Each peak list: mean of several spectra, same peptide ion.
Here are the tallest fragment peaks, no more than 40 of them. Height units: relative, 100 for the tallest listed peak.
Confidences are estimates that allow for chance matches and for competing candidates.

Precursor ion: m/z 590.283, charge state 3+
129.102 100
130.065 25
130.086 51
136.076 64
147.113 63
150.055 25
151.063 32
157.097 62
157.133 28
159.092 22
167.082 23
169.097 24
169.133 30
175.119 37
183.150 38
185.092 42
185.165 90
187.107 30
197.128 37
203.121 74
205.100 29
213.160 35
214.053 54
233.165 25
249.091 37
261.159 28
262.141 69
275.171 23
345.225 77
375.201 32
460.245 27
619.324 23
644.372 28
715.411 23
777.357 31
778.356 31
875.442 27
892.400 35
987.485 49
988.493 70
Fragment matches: 175.119 -> y1; 345.225 -> y3; 644.372 -> y6; 715.411 -> y7; 875.442 -> y8
Proposed peptides: {"ETANMISFC[Carbamidomethyl]ADAIGIR": "good, 90%"}
Modified residues: carbamidomethylation on C9; Chemical formula: C74H121N21O25S2; Monoisotopic mass: 1767.8284 Da; Matched intensity: 12%; Backbone bonds with an ion: 5 of 15; Protein match: Putative carbamoyltransferase YgeW (ygeW, Q46803); Order not fixed by the main ion series: E1-F8, D11-I13, G14-I15

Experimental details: Sample origin: Escherichia coli. These are HCD spectra.